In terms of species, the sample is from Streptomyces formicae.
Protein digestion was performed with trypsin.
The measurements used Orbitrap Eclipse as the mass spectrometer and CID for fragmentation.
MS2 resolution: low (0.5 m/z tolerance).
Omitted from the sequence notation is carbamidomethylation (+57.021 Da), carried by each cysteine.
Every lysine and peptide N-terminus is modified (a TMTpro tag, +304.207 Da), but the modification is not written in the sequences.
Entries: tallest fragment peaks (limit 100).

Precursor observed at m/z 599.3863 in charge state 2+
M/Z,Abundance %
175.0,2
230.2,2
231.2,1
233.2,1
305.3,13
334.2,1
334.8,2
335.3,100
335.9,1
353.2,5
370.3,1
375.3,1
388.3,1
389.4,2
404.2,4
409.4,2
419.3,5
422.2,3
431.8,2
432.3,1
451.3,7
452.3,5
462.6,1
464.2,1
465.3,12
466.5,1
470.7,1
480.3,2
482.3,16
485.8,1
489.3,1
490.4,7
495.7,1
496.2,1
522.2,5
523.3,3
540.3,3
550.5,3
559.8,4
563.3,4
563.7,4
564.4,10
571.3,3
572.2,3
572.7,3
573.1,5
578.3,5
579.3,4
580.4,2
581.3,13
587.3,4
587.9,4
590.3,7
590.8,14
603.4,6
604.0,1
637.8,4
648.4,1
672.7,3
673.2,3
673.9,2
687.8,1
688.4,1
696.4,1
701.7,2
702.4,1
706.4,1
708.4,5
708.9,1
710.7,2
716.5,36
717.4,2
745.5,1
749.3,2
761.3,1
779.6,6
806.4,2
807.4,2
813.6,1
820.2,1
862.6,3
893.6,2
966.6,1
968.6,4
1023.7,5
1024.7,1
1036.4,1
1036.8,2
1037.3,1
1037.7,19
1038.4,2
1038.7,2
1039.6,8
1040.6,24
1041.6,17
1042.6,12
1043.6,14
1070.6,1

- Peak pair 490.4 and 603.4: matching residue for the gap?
  It works out to 113.0, which fits leucine or isoleucine (L/I) (residue mass 113.1).

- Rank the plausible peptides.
    NAIIPPIR, 99%

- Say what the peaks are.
  y4 (482.3) | y7 (779.6) | b1 (419.3) | b2 (490.4) | b3 (603.4) | b4 (716.5) | b7 (1023.7) | y4-NH3 (465.3) | y5-NH3 (578.3) | y4-NH3 M+1 (466.5) | b4 M+1 (717.4) | b7 M+1 (1024.7)

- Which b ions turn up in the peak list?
  b1, b2, b3, b4 and b7.

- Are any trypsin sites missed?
  No site was missed.

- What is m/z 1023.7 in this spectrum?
  The peak at m/z 1023.7 is b7: the first 7 residues (NAIIPPI), charge 1+.